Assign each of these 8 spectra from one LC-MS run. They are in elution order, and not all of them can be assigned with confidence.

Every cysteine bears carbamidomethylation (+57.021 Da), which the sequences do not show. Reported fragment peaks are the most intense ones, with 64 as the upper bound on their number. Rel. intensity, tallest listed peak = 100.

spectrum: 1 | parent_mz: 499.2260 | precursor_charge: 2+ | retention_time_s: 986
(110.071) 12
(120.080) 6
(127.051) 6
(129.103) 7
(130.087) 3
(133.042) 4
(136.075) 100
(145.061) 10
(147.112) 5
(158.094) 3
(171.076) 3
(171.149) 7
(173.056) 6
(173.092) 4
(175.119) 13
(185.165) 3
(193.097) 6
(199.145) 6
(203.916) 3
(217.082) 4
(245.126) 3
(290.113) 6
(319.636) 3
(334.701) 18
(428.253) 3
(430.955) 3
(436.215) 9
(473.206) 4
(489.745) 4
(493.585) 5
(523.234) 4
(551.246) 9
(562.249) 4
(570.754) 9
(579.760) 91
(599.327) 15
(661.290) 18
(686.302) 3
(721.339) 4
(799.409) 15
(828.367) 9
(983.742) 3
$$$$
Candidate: none found

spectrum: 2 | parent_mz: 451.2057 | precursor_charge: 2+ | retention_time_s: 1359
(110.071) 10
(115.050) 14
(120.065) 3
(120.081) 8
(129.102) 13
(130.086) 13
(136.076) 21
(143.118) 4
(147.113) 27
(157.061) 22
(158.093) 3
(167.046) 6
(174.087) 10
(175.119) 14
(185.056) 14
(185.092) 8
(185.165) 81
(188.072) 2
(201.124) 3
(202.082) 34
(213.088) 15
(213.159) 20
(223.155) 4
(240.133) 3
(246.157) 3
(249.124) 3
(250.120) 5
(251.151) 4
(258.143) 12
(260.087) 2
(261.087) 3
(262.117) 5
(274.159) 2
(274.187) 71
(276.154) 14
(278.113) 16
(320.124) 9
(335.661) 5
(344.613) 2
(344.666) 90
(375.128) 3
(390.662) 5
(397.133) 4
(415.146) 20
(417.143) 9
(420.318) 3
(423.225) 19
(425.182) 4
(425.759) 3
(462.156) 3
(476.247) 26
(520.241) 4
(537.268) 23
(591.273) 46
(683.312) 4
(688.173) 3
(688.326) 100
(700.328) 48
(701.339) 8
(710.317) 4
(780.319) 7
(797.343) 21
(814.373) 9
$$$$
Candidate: unassigned

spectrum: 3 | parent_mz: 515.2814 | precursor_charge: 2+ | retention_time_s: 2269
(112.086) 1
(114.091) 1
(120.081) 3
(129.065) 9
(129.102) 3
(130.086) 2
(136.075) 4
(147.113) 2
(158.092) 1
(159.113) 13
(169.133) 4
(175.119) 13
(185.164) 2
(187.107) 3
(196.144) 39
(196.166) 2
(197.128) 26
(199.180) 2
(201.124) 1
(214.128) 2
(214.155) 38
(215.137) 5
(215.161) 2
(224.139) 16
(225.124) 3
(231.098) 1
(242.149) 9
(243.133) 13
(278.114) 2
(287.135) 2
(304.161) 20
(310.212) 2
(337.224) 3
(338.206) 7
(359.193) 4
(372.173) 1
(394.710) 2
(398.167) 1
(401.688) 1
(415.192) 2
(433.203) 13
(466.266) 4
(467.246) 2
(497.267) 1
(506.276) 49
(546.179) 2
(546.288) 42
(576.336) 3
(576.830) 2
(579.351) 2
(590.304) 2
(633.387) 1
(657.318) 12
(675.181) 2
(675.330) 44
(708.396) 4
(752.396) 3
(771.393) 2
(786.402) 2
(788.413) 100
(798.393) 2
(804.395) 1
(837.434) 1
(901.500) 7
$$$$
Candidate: QILELEER
P(correct): 99%
Alternative assignments: none
Ion assignments:
788.41 y(6)+
506.28 precursor-H2O++
675.33 y(5)+
546.29 y(4)+
214.16 a(2)+
304.16 y(2)+
224.14 b(2)-H2O+
243.13 internal LE
175.12 y(1)+
433.20 y(3)+
657.32 y(5)-H2O+
242.15 b(2)+
901.50 y(7)+
338.21 b(3)-NH3+
215.14 internal LE-CO
708.40 b(6)-H2O+
466.27 b(4)-H2O+
337.22 b(3)-H2O+
225.12 b(2)-NH3+
287.14 y(2)-NH3+
579.35 b(5)-H2O+
771.39 y(6)-NH3+
467.25 b(4)-NH3+
415.19 y(3)-H2O+
394.71 y(6)++
372.17 internal ELE
837.43 b(7)-H2O+
158.09 y(1)-NH3+
112.09 imm. R-NH3

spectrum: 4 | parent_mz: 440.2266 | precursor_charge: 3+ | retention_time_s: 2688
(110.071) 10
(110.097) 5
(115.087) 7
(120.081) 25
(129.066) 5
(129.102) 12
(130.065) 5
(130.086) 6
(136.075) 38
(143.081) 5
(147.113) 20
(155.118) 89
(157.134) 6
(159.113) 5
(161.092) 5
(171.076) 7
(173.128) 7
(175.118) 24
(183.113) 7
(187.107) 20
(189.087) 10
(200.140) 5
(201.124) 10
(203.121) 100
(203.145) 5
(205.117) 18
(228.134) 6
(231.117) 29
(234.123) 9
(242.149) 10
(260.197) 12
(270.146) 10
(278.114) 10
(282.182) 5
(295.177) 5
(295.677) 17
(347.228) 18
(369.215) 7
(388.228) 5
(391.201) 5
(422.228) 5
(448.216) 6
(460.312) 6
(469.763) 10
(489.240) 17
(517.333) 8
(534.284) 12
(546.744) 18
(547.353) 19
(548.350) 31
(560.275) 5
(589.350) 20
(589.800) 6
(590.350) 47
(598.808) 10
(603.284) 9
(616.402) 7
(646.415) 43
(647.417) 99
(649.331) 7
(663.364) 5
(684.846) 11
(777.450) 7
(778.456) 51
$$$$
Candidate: unknown

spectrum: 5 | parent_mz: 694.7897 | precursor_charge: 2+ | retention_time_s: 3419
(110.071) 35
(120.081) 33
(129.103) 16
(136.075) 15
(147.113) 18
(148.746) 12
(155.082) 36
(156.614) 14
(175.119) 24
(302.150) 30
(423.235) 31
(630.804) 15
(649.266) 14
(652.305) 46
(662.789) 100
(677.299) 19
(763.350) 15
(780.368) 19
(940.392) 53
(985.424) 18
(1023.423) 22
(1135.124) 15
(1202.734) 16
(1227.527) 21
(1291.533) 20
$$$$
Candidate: unassigned

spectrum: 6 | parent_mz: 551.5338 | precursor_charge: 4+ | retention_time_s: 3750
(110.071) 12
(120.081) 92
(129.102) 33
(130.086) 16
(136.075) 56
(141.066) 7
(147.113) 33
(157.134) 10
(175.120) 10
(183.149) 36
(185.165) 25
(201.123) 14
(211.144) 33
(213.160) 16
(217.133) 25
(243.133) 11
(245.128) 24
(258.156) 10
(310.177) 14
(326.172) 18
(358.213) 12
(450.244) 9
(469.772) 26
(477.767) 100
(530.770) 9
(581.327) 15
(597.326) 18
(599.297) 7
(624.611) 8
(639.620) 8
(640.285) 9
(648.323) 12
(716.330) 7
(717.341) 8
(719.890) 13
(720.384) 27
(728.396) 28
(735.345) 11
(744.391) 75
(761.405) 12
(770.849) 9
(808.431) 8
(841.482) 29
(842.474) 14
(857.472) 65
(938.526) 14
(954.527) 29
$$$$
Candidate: unidentified

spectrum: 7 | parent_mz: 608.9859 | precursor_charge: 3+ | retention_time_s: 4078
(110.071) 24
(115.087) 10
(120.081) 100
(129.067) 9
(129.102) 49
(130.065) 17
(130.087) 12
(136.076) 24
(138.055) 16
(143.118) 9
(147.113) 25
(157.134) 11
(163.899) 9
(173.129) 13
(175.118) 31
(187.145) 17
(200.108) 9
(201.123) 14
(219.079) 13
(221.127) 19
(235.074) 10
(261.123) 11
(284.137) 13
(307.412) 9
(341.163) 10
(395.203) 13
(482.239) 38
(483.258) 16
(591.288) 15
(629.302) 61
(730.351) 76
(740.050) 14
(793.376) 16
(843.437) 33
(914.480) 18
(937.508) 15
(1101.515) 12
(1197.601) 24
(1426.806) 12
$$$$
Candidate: not identified

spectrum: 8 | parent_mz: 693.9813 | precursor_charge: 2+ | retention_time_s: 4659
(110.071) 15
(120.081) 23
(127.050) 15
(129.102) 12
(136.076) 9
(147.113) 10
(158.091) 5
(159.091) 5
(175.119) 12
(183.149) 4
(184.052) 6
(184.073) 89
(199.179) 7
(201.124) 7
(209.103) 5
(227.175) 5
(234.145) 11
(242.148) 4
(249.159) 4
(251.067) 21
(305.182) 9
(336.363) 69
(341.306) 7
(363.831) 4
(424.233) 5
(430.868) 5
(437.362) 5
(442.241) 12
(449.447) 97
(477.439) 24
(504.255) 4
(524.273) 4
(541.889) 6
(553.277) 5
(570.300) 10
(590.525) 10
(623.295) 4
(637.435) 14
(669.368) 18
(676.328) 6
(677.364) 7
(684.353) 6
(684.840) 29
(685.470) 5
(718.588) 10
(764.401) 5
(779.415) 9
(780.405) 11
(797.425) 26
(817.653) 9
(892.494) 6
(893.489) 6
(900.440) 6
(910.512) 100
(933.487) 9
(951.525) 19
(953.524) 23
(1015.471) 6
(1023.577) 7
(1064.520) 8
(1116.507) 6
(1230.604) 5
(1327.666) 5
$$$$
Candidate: unidentified

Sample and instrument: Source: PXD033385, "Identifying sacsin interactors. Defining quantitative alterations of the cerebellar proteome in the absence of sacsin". The study covers Homo sapiens and Mus musculus. Conditions of this sample: strain: C57BL/6; material: cerebellum; genotype: Sacs knockout; extract: whole tissue lysate (8 M urea); method: Orbitrap Exploris 480. The peptides come from proteins digested with trypsin. Fragmentation | HCD.